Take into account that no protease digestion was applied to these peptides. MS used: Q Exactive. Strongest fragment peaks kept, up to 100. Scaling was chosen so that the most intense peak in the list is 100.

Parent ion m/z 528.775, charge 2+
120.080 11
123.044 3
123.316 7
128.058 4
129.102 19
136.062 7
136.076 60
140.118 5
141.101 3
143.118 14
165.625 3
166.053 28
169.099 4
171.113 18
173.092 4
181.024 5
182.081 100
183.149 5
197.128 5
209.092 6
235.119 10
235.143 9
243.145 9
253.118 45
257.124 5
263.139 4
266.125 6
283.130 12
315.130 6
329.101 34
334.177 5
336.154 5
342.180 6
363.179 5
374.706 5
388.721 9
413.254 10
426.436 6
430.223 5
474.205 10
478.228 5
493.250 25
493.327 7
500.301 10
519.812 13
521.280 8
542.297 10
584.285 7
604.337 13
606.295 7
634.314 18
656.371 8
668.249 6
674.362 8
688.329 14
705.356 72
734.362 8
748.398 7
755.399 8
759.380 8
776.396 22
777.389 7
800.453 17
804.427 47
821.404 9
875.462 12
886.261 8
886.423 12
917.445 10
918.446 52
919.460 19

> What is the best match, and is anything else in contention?
VANKEYVAY
Confidence in the match: 99%

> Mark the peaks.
{"182.081": "y1", "253.118": "y2", "886.423": "y7", "171.113": "b2", "413.254": "b4", "542.297": "b5", "705.356": "b6", "804.427": "b7", "875.462": "b8", "334.177": "y3-H2O", "263.139": "b5-NH3++", "688.329": "b6-NH3", "143.118": "a2", "243.145": "internal NK", "136.076": "imm(Y)"}

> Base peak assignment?
m/z 182.081 is due to y1, that is, the last residue (Y), charge 1+.

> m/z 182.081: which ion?
The ion observed at m/z 182.081 is y1. It represents the last residue (Y), charge 1+.

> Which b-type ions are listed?
b2, b4, b5, b6, b7 and b8.